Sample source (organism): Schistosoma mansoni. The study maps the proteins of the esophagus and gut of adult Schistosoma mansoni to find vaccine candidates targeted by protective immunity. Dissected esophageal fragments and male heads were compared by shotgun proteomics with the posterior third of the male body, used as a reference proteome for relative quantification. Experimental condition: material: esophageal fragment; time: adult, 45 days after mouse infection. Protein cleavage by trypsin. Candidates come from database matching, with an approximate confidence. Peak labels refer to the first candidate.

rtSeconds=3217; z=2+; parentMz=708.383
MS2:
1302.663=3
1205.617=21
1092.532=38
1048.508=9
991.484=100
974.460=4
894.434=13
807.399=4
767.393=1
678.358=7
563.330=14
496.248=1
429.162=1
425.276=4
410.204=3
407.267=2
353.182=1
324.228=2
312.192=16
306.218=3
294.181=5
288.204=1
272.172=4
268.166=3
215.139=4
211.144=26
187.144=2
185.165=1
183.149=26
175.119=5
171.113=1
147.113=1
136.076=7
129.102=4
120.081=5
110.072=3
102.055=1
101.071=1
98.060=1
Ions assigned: 101.071 -> immonium Q | 102.055 -> immonium E | 120.081 -> immonium F | 175.119 -> y1 | 183.149 -> a2 | 187.144 -> int. IT-CO | 211.144 -> b2 | 215.139 -> int. IT | 288.204 -> y2 | 294.181 -> int. PIT-H2O | 306.218 -> b3-H2O | 312.192 -> int. PIT | 324.228 -> b3 | 407.267 -> b4-H2O | 425.276 -> b4 | 429.162 -> int. PSED | 496.248 -> y8(2+) | 563.330 -> y4 | 678.358 -> y5 | 807.399 -> y6 | 894.434 -> y7 | 974.460 -> y8-NH3 | 991.484 -> y8 | 1092.532 -> y9 | 1205.617 -> y10 | 1302.663 -> y11
Peptide: IPITPSEDFQLR (confidence 99%)
PTMs: none
Elemental formula: C64H102N16O20
Theoretical neutral mass: 1414.7456 Da
Intensity explained: 88%
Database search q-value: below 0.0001
Source protein: Glutamate dehydrogenase (G4LYZ1)
Position in protein: 458-469
Species: Schistosoma mansoni
Measured neutral mass: 1414.751 Da